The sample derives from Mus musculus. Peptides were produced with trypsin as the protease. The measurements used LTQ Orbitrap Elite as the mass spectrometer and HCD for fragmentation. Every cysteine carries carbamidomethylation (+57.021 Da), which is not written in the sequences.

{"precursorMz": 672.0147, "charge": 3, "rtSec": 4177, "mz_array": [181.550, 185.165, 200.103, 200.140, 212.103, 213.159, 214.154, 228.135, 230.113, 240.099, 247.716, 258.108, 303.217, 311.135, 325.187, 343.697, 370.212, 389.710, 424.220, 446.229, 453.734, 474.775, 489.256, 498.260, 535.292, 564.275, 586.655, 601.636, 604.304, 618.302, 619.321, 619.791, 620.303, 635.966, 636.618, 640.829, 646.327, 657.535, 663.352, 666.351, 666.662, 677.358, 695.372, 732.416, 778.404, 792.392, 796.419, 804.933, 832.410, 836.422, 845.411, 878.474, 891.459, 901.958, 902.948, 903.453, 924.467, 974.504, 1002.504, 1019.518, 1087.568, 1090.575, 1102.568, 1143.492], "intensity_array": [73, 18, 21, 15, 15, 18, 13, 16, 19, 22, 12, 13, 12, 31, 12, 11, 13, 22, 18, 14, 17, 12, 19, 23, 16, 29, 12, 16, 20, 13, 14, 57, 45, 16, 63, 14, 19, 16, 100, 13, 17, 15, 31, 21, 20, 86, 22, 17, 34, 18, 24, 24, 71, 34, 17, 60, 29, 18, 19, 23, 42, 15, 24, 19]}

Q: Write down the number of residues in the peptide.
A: It contains 17 residues.

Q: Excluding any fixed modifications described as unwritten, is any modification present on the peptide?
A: Yes, modified as follows: oxidation on M14.

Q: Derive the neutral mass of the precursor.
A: It is 2013.022 Da, since (m/z − 1.00728) × 3 gives that value.

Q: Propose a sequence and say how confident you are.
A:
- EPVQQLTQAQVEQM(ox)QLK, 99%

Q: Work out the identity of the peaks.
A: PVQ internal = 325.187, y7^2+ = 446.229, y4 = 535.292, b5-H2O = 564.275, y5-NH3 = 646.327, y5 = 663.352, b6-H2O = 677.358, b6 = 695.372, b7-H2O = 778.404, y6 = 792.392, b7 = 796.419, y14-NH3^2+ = 836.422, y7 = 891.459, b8 = 924.467, y8-NH3 = 1002.504, y8 = 1019.518

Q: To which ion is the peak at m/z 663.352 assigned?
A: At m/z 663.352: y5, corresponding to the last 5 residues (QMQLK), charge 1+.

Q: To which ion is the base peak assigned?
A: The ion observed at m/z 663.352 is y5. It represents the last 5 residues (QMQLK), charge 1+.

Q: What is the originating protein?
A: Spermidine synthase (Srm, Q64674), residues 261 to 277.